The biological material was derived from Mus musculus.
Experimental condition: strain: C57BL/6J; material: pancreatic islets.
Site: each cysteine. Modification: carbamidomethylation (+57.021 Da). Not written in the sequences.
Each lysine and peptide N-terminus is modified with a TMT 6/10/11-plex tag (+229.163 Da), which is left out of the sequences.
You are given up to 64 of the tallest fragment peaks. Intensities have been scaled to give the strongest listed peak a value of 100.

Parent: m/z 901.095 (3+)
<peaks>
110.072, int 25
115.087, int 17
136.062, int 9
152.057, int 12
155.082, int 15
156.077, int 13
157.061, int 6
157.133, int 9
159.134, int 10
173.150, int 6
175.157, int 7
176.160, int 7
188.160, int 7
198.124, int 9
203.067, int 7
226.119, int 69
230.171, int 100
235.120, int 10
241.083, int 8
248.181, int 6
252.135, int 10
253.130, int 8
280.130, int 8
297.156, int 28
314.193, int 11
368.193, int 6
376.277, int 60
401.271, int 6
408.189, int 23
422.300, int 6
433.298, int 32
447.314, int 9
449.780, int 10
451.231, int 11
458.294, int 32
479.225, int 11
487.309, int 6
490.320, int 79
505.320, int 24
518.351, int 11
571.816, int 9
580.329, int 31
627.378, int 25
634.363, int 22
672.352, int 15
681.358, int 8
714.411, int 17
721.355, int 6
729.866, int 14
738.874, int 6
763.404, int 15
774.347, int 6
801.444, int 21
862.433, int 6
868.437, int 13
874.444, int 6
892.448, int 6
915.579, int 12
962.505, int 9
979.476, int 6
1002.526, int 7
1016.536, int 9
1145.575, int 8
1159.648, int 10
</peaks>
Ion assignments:
- y1, 376.277
- y2, 433.298
- y3, 490.320
- y4, 627.378
- y4^2+, 314.193
- y5, 714.411
- y6, 801.444
- y8, 1016.536
- y9, 1145.575
- b4, 915.579
- b4^2+, 458.294
- b6, 1159.648
- b6^2+, 580.329
- b4-NH3^2+, 449.780
- b6-NH3^2+, 571.816
- b8-H3PO4^2+, 672.352
- b9-H3PO4^2+, 729.866
- prec-H3PO4^3+, 868.437
- H immonium, 110.072
- cleaved tag, 230.171
Ranking:
  GRKDEDS(ph)DDESQSSHGGK | 99%
Modified residues: phosphorylation on S7 | Elemental formula: C97[13C]12H177N29[15N]3O45P | Matched intensity: 52% | Neutral mass: 2700.263 Da | Order not fixed by the main ion series: G1-D4, E5-D6, S7-D9, S11-Q12